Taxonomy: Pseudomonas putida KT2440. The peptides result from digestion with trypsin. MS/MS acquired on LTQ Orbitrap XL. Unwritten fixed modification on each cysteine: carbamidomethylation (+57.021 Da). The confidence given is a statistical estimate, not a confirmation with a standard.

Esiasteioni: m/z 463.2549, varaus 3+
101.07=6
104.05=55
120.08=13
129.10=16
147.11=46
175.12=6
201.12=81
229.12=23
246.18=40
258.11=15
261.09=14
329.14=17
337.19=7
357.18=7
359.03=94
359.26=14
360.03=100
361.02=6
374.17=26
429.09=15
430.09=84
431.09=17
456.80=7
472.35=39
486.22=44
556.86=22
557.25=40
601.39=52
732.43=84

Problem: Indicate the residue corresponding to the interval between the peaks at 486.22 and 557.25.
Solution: A difference of 71.03 is observed; it matches alanine (A), residue mass 71.04.

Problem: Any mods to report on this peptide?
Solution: Nope.

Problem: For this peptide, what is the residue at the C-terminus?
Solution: Lysine, written K.

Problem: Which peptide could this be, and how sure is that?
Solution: DLQEAVMELIVK
Probability correct: 0.99

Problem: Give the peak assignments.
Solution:
y1 147.11
y2 246.18
y3 359.26
y4 472.35
y5 601.39
y6 732.43
b2 229.12
b3 357.18
b4 486.22
b5 557.25
y1-H2O 129.10
a2 201.12
internal QE 258.11
internal ME 261.09
internal QEA 329.14
internal MEL 374.17
immonium Q 101.07
immonium M 104.05

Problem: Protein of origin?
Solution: S-adenosylmethionine synthase (metK, Q88D60), residues 199 to 210.

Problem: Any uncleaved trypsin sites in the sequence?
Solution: No missed sites.